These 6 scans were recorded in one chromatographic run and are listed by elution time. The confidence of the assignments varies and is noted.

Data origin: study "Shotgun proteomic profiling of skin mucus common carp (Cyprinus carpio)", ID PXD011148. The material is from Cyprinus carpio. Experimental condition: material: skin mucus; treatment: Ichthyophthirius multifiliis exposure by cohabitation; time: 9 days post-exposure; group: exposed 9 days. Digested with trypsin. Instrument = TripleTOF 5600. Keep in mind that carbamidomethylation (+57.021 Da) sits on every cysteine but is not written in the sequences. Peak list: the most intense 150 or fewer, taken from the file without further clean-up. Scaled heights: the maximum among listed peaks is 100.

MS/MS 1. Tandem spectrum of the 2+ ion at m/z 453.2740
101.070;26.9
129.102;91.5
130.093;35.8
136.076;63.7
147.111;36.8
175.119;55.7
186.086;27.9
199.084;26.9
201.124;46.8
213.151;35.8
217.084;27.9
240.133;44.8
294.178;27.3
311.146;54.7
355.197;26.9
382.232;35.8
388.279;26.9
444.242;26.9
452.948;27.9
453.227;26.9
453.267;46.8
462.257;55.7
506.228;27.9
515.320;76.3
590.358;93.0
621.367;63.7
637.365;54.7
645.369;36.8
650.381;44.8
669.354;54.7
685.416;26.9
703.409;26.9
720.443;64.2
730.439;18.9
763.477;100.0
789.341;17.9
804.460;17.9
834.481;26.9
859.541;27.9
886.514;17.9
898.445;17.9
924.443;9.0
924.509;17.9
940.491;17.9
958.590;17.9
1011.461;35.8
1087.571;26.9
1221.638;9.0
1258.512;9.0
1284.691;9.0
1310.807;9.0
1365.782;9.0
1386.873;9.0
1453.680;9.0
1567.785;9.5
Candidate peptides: none found

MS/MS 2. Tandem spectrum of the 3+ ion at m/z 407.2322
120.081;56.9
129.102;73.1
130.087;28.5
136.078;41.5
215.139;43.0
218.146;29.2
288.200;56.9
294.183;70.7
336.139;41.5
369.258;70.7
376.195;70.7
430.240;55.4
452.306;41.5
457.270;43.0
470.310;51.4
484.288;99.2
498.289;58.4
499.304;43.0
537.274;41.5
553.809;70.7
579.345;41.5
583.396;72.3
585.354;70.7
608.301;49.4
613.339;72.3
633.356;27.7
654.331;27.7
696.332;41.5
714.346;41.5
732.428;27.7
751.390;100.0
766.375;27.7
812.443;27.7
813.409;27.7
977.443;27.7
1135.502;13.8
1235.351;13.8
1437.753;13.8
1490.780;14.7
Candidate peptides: unknown

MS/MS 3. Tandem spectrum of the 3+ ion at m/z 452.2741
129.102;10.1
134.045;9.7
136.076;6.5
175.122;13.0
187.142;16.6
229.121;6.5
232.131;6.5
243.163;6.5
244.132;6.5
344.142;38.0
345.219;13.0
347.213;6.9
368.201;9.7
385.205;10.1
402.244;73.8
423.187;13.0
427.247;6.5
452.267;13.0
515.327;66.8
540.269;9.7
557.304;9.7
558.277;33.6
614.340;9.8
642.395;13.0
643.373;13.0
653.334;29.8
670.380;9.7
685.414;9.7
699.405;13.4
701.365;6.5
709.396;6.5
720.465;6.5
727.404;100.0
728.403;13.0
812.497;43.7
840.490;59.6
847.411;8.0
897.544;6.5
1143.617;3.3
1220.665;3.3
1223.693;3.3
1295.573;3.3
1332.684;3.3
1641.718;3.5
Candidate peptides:
- IRGETLGIIGLGR (95%)
Annotated peaks: 175.122 [y1 +R], 345.219 [y3 +LG], 402.244 [y4 +G], 515.327 [y5 +I], 557.304 [b5], 670.380 [b6 +L], 727.404 [b7 +G], 840.490 [b8 +I], 1223.693 [y12-H2O], 540.269 [b5-NH3], 709.396 [b7-H2O], 812.497 [a8], 728.403 [b7 iso1]

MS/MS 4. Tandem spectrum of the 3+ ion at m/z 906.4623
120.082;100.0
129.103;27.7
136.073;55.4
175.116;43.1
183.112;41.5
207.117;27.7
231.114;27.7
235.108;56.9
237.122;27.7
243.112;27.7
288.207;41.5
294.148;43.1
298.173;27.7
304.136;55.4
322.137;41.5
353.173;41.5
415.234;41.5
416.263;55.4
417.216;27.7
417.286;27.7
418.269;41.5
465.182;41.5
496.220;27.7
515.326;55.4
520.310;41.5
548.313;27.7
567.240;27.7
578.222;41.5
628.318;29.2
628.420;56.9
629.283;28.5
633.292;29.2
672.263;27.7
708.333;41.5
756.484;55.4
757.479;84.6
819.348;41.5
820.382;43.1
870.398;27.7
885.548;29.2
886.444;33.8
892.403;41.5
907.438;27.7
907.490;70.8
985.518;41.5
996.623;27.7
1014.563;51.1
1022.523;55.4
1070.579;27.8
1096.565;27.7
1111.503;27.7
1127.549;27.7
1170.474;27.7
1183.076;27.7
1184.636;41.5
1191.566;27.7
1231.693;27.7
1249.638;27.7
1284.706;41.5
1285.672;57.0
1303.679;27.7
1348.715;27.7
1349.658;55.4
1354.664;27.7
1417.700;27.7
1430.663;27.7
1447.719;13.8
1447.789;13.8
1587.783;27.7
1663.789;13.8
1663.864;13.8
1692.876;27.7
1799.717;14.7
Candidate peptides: unidentified

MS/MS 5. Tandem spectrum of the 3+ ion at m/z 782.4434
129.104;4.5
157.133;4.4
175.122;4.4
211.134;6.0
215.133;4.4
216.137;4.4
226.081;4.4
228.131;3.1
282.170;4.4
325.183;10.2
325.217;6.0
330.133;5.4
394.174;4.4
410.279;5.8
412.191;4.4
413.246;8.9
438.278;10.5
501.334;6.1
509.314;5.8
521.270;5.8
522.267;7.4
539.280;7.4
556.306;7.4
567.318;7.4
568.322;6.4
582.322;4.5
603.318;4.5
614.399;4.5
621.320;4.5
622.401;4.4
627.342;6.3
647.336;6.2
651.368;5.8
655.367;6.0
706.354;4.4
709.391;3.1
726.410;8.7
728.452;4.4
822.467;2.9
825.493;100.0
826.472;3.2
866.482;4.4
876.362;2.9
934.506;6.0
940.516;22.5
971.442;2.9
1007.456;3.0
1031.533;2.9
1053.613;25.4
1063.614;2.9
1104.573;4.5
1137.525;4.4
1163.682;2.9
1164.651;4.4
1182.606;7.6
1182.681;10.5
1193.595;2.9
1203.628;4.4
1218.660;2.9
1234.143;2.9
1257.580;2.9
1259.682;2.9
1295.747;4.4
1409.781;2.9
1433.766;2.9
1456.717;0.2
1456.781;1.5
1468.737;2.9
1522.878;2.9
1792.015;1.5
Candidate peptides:
- VTNIWLVNLAIADLIFCLTR (30%)
- anything else (70%)
Annotated peaks: 175.122 [y1 +R], 866.482 [y15++], 826.472 [b7], 940.516 [b8 +N], 1053.613 [b9 +L], 1203.628 [y10-H2O], 709.391 [b6-H2O]

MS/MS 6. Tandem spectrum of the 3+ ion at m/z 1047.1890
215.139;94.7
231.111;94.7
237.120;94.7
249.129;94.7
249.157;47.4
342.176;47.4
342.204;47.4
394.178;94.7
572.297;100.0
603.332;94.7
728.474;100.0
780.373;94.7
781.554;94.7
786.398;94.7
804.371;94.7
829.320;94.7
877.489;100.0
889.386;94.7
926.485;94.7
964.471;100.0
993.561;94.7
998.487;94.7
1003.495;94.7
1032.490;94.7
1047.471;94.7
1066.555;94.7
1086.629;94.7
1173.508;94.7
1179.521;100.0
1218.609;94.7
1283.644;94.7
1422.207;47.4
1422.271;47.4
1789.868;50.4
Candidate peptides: not identified